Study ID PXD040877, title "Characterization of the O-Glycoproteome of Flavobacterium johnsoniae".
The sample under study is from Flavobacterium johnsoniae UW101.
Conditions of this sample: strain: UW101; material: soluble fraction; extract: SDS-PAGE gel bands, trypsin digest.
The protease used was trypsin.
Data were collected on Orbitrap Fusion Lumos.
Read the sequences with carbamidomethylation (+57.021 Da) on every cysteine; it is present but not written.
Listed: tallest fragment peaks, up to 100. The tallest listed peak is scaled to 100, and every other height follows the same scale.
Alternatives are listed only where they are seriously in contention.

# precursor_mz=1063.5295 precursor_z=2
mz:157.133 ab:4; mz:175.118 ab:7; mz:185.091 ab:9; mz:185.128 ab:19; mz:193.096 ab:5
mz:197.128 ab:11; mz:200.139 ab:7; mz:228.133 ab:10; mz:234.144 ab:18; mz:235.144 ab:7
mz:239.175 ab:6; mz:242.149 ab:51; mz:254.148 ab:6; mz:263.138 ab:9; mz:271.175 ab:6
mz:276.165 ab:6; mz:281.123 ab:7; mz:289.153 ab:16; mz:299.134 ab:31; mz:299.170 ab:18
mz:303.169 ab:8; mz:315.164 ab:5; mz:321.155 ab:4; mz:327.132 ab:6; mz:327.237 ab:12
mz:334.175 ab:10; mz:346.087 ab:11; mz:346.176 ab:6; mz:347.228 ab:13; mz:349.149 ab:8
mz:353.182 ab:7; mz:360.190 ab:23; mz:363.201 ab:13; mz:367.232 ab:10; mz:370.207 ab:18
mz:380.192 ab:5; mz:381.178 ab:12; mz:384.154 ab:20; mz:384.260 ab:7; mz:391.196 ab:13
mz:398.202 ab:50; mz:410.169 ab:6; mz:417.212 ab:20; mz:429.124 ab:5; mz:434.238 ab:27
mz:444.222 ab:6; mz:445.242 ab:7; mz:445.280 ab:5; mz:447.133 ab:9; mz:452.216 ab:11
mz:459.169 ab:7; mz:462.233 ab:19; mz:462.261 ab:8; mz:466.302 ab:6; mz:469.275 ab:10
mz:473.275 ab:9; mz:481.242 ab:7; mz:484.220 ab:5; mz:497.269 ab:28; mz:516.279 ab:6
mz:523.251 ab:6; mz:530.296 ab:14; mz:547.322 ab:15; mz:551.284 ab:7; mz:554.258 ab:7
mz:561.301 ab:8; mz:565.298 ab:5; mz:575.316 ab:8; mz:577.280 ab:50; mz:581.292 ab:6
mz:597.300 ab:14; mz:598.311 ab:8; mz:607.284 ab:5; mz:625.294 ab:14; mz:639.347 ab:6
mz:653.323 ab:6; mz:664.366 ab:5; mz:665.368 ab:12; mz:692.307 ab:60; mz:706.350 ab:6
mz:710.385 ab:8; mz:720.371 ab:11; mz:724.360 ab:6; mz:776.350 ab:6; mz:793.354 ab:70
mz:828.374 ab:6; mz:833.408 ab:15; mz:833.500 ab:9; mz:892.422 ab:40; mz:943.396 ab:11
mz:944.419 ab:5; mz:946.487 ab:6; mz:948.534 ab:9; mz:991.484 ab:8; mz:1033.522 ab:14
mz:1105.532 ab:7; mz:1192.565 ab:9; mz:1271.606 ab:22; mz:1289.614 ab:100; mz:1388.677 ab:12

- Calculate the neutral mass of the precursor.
  Multiplying (m/z − 1.00728) by 2 gives a neutral mass of 2125.044 Da.

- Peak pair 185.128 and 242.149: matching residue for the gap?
  Gap of 57.021 observed, consistent with residue mass 57.021 for glycine (G).

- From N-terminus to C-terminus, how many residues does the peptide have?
  Residues: 20.

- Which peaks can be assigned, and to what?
    234.144 y2 +SK
  347.228 y3 +L
  577.280 y5 +DD
  692.307 y6 +N[+0.9840]
  793.354 y7 +T
  892.422 y8 +V
  991.484 y9 +V
  1105.532 y10 +N
  1192.565 y11 +S
  1289.614 y12 +P
  1388.677 y13 +V
  185.128 b2 +IA
  242.149 b3 +G
  575.316 b6 +LGY
  1271.606 y12-H2O
  720.371 b7-H2O
  157.133 a2
  547.322 a6
  228.133 internal GLG
  281.123 internal PSN-H2O
  299.134 internal PSN
  299.170 internal AGLG
  334.175 internal LGY
  346.087 internal N[+0.9840]DD
  360.190 internal YVP
  384.154 internal GYY
  391.196 internal GLGY
  398.202 internal VPSN
  447.133 internal TN[+0.9840]DD
  459.169 internal N[+0.9840]DDL
  497.269 internal PSNVV
  523.251 internal YYVP

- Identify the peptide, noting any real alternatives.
  IAGLGYYVPSNVVTN[+0.9840]DDLSK
ID confidence: very strong
Close rivals: n/a

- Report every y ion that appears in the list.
  y2, y3, y5, y6, y7, y8, y9, y10, y11, y12 and y13.

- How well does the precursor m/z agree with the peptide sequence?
  m/z (calc) = 1063.5362; error = -6.3 ppm.

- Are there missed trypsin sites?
  No site was missed.

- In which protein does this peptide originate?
  Beta-ketoacyl-[acyl-carrier-protein] synthase III (fabH, A5FNC5), residues 6 to 25.